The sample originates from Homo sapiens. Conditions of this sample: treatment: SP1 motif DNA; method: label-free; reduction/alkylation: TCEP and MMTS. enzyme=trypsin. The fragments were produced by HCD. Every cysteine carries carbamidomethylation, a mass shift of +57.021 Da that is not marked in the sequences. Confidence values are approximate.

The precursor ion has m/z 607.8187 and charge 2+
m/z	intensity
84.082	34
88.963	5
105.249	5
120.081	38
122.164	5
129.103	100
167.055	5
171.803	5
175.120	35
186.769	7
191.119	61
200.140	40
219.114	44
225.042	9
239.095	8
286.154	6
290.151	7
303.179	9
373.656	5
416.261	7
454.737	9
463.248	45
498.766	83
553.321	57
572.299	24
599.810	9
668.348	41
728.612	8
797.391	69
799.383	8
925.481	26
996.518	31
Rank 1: AFAKEDHLQR
Confidence: 0.99
Runners-up: none close
Monoisotopic mass: 1213.6204 Da
Error: +2.0 ppm
Bond coverage: 9 of 9
Protein: Zinc finger and BTB domain-containing protein 7B (ZBTB7B, O15156)
Location: 438-447
Taxon: Homo sapiens
Measured neutral mass: 1213.623 Da
Fragment annotation:
84.082	immonium K-NH3
120.081	immonium F
175.120	y1
191.119	a2
200.140	AK internal
219.114	b2
286.154	y2-NH3
290.151	b3
303.179	y2
416.261	y3
454.737	y7-NH3^2
463.248	y7^2
498.766	y8^2
553.321	y4
572.299	y9^2
668.348	y5
797.391	y6
799.383	b7
925.481	y7
996.518	y8